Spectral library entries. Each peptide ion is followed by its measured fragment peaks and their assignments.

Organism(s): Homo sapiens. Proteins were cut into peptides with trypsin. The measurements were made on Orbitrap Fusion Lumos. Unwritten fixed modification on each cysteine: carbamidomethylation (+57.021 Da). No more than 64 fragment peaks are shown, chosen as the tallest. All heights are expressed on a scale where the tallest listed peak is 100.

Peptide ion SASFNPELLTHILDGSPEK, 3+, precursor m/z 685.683
159.0755=47 <b2>
159.0907=31
171.0896=13
173.1276=24
175.1188=31
184.9542=13
186.1246=14
207.1120=58 <int. SF-CO>
215.1383=52 <int. LT>
227.1017=44 <int. PE>
228.0966=29 <b3-H2O>
235.1059=20 <int. SF>
242.0764=18
244.3188=13
246.1072=33 <b3>
258.1584=17
283.1406=25
340.1866=40 <int. PEL>
373.2073=41 <y3>
407.1576=16
408.1555=22
517.2616=52 <y5>
629.3134=25
632.2861=18 <y6>
666.3493=21
745.3738=42 <y7>
774.9178=78 <y14(2+)>
775.4161=100 <y14(2+) 13C>
831.9420=25 <y15(2+)>
858.4481=27 <y8>
948.9982=19 <y17(2+)>
995.5197=55 <y9>
1096.5450=71 <y10>
1114.5514=31
1115.5605=48
1128.5529=26
1209.6334=24 <y11>
Confidence: high, 99%

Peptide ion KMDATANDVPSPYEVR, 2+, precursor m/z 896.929
149.8622=4
158.1768=4
171.5394=4
175.1169=16 <y1>
180.0327=4
196.3564=4
227.2172=4
260.1401=5 <b2>
274.1851=13 <y2>
375.1681=9 <b3>
377.2952=5
446.2055=7 <b4>
467.9355=6
468.2447=6
581.3259=16
604.2239=7
618.2891=7 <b6>
663.3404=8 <y5>
696.8468=6
697.3555=8
724.3456=7
750.3444=6
847.4138=100 <y7>
879.3895=8
887.9175=12 <precursor-H2O(2+)>
946.4678=56
947.4874=20
1061.5128=17 <y9>
1175.5494=30 <y10>
1246.5907=33 <y11>
1347.6365=17 <y12>
1418.6744=20 <y13>
1533.6963=13 <y14>
1664.7483=11 <y15>
1665.7316=9
Confidence: high, 99%